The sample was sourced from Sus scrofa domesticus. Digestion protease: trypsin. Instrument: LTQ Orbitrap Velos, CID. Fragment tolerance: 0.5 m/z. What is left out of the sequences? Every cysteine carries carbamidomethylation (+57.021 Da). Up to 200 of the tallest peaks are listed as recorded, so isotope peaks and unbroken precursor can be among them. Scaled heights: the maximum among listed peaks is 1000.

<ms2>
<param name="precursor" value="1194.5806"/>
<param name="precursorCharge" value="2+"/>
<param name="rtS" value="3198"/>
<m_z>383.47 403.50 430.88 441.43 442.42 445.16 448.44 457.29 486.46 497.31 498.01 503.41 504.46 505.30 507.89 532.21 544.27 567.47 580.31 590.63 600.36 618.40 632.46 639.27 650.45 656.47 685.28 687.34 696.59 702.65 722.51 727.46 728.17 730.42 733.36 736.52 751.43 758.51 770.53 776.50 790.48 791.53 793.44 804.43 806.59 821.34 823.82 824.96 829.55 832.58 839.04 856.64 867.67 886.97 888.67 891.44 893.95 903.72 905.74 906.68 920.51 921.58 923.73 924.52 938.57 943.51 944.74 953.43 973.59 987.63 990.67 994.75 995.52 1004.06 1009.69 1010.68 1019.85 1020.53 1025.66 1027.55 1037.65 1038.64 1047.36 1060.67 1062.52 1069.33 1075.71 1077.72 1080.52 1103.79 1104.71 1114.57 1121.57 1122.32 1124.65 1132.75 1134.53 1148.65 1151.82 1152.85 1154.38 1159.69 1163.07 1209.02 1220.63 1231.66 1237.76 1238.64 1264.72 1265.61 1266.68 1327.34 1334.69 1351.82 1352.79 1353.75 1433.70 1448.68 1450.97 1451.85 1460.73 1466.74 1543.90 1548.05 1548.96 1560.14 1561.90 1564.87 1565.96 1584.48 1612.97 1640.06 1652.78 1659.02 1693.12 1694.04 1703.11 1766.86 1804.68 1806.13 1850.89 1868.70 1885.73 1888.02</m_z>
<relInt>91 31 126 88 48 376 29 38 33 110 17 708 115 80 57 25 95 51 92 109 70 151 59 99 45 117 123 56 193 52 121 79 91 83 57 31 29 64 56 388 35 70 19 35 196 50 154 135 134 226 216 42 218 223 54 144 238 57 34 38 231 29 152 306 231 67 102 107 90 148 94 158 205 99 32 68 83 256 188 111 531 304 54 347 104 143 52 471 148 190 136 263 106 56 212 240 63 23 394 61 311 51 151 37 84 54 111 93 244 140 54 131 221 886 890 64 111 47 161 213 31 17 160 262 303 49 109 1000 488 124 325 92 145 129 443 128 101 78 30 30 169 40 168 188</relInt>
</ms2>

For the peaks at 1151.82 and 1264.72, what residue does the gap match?
The match is leucine or isoleucine (L/I): gap 112.90, residue mass 113.08.

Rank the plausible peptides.
YAFGQEKNVSLNNFSADQVTR
Match confidence: confident
Other possibilities: none

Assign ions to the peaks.
486.46 = y4-NH3 | 503.41 = y4 | 504.46 = y4 isotope | 567.47 = b5 | 600.36 = y5-H2O | 618.40 = y5 | 758.51 = y7-H2O | 776.50 = y7 | 806.59 = b7-H2O | 920.51 = b8-H2O | 923.73 = y8 | 938.57 = b8 | 1009.69 = a9 | 1020.53 = b9-NH3 or y9-NH3 | 1037.65 = y9 or b9 | 1077.72 = y19^2+ | 1124.65 = b10 | 1151.82 = y10 | 1152.85 = y10 isotope | 1237.76 = b11 | 1238.64 = b11 isotope | 1264.72 = y11 | 1265.61 = y11 isotope | 1334.69 = b12-NH3 or y12-NH3 | 1351.82 = y12 | 1352.79 = y12 isotope | 1450.97 = y13 | 1564.87 = y14 | 1565.96 = y14 isotope | 1612.97 = b14 | 1693.12 = y15 | 1694.04 = y15 isotope

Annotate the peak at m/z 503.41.
m/z 503.41, ion y4, the last 4 residues (QVTR), charge 1+.

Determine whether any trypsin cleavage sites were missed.
1 altogether: after K7.